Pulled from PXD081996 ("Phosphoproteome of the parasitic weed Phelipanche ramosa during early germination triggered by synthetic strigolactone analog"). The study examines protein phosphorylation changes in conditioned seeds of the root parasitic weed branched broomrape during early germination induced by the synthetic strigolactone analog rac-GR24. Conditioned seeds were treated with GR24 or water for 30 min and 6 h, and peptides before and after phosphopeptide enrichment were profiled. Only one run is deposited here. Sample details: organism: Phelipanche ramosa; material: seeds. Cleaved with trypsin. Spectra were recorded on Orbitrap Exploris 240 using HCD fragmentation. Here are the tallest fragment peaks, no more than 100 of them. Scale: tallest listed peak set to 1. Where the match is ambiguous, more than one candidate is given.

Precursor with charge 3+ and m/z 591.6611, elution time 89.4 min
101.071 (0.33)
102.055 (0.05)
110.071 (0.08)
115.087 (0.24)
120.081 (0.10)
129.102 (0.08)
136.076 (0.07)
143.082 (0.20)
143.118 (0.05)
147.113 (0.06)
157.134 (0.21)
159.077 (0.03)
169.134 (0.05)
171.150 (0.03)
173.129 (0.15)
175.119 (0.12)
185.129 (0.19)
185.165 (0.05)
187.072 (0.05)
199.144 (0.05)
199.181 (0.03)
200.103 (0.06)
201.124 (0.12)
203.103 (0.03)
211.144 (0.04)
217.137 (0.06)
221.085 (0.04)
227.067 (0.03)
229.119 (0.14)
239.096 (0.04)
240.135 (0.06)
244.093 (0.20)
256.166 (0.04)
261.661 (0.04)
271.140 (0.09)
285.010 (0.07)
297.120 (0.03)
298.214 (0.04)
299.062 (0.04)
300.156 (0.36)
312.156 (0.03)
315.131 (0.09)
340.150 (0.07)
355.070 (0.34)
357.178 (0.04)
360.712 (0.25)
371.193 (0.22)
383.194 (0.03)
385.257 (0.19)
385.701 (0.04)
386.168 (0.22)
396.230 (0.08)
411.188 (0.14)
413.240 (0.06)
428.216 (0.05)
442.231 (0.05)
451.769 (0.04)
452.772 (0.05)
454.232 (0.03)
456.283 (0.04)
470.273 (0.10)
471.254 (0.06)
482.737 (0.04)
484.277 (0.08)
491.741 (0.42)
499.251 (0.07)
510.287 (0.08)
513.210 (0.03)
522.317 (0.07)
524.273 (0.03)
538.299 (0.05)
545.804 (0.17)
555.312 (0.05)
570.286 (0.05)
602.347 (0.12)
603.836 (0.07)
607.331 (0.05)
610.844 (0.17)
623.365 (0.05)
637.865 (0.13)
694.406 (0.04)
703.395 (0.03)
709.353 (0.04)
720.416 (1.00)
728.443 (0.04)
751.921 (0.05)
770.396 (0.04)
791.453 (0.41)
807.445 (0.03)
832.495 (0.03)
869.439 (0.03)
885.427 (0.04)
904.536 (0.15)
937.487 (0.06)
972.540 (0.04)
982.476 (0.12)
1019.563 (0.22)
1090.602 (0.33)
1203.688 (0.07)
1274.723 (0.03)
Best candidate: AAQDIALADLAPTHPIR
Estimated confidence: confident
Intensity explained: 67%
Backbone bonds with an ion: 14 of 16
Assigned peaks:
101.071	imm Q
110.071	imm H
115.087	a2+
143.082	b2+
157.134	int. IA-CO
159.077	int. AD-CO
175.119	y1+
185.129	int. IA
187.072	int. AD
200.103	int. AQ
201.124	int. DI-CO
211.144	int. PI
229.119	int. DI
244.093	int. QD
256.166	int. ALA
261.661	y4++
271.140	b3+
298.214	int. IAL
300.156	int. DIA
315.131	int. AQD
357.178	int. QDI
360.712	y6++
371.193	int. ALAD
385.257	y3+
386.168	b4+
396.230	y7++
413.240	int. DIAL
428.216	int. AQDI
452.772	y8++
471.254	a5+
499.251	b5+
510.287	y9++
522.317	y4+
545.804	y10++
570.286	b6+
602.347	y11++
623.365	y5+
637.865	y12++
694.406	y13++
703.395	y6-NH3+
720.416	y6+
751.921	y14++
791.453	y7+
807.445	y15-NH3++
869.439	b9+
904.536	y8+
1019.563	y9+
1090.602	y10+
1203.688	y11+
1274.723	y12+